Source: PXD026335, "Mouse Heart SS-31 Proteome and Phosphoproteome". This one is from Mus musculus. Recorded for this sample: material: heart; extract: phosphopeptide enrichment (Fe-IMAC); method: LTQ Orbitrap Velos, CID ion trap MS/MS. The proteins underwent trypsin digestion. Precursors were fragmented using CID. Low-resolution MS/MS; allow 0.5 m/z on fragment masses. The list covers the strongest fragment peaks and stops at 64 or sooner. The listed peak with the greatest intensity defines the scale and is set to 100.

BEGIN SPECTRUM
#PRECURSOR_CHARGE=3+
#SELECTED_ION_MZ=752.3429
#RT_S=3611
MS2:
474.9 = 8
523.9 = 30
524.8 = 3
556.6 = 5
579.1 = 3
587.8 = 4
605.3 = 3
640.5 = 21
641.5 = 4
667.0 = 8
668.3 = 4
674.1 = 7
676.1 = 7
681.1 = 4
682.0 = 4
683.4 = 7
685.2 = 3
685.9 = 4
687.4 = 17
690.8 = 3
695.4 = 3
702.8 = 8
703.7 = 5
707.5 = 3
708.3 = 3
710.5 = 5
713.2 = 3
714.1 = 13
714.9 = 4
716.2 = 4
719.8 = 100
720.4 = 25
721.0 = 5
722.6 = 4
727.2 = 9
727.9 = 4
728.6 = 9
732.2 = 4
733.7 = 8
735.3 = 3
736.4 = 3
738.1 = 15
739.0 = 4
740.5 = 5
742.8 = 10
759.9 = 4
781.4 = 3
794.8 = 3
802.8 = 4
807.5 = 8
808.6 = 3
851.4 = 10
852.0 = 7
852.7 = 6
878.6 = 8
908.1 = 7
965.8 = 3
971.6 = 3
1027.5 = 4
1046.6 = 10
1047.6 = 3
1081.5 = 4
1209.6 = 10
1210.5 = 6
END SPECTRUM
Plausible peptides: {"S(+79.97)ASDINLKGDQPAAS(+79.97)PGPTLR": 0.45, "SAS(+79.97)DINLKGDQPAAS(+79.97)PGPTLR": 0.30, "S(+79.97)ASDINLKGDQPAASPGPT(+79.97)LR": 0.15, "SAS(+79.97)DINLKGDQPAASPGPT(+79.97)LR": 0.05}
The site of the modification is ambiguous.
From protein: SH3 and multiple ankyrin repeat domains protein 3 (Shank3, Q4ACU6) | Residues: 373-393 | Taxon: Mus musculus
Labelled peaks, assuming the first:
mz,ion
523.9,y10++
556.6,b11-H3PO4++
640.5,y6 or b13-H3PO4++
668.3,b6
674.1,y13++
676.1,b14-H3PO4++
683.4,b7-H3PO4
719.8,p-H3PO4+++
738.1,y14++
781.4,b7
807.5,y7
851.4,y16++
878.6,y8
908.1,y17++
1046.6,y10
1047.6,y10 iso1
1081.5,b10
1209.6,b11
1210.5,b11 iso1